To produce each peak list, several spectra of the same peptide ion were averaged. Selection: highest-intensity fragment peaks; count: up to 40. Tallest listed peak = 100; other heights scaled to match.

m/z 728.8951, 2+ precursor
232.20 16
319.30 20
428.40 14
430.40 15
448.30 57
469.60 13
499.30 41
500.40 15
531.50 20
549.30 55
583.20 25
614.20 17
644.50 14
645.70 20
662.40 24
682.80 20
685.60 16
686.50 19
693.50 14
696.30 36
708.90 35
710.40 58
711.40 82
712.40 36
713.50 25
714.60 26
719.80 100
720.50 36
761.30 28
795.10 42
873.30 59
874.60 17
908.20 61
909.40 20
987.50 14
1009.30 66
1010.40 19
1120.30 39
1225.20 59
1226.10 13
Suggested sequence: C(+39.99)LAAALIVLTESGR 0.99
Cleavages seen: 8 of 13 | Protein: Pyruvate kinase PKM (Pkm, P11980)
What each peak is:
| m/z | ion |
|---|---|
| 232.20 | y_2 |
| 319.30 | y_3 |
| 448.30 | y_4 |
| 549.30 | y_5 |
| 662.40 | y_6 |
| 761.30 | y_7 |
| 874.60 | y_8 |
| 987.50 | y_9 |
| 583.20 | b_6 |
| 696.30 | b_7 |
| 908.20 | b_9 |
| 1009.30 | b_10 |
| 719.80 | parent-18^2 |
| 1010.40 | b_10 13C |

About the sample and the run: The biological source of the sample is Rattus norvegicus. Fragmented by CID. Low-resolution MS/MS; allow 0.5 m/z on fragment masses.